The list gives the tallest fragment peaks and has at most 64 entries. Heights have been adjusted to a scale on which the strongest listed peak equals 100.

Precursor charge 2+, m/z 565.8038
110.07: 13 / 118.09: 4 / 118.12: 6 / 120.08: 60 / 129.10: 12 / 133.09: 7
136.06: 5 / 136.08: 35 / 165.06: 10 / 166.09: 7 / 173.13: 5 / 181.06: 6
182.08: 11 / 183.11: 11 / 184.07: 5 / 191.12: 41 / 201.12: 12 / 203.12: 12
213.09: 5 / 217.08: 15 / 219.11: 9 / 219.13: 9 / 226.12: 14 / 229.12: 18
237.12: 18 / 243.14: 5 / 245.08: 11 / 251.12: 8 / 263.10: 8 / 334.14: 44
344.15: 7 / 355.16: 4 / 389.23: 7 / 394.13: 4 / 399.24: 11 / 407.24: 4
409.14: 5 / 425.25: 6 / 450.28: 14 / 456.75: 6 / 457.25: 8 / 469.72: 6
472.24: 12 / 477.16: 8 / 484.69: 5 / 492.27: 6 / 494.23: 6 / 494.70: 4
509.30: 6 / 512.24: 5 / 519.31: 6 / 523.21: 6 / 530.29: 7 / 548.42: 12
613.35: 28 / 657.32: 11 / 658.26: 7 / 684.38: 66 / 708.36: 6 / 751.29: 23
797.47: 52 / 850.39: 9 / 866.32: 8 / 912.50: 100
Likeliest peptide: AFDLAYRKF (prob. 99%)
Mods: none
Molecular formula: C55H79N13O13
Source protein: PTB domain-containing engulfment adapter protein 1 (GULP1, Q9UBP9)
Residues: 144-152
Observed mass: 1129.593 Da
Ion assignments: 120.08: Imm-F; 136.08: Imm-Y; 166.09: y1; 191.12: a2; 201.12: int. DL-CO; 219.11: b2; 229.12: int. DL; 263.10: int. FD; 334.14: b3; 399.24: y6²⁺; 450.28: y3; 456.75: y7²⁺; 519.31: int. AYRK; 530.29: y8²⁺; 613.35: y4; 684.38: y5; 797.47: y6; 912.50: y7

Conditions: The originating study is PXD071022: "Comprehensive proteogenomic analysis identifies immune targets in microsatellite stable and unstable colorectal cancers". In terms of species, the sample is from Homo sapiens. Sample details: material: primary tumor tissue (rectum); clinical group: rectum adenocarcinoma; extract: HLA class I peptides (W6/32 immunoprecipitation). Digestion protocol: none (no protease). Source instrument: Orbitrap Ascend.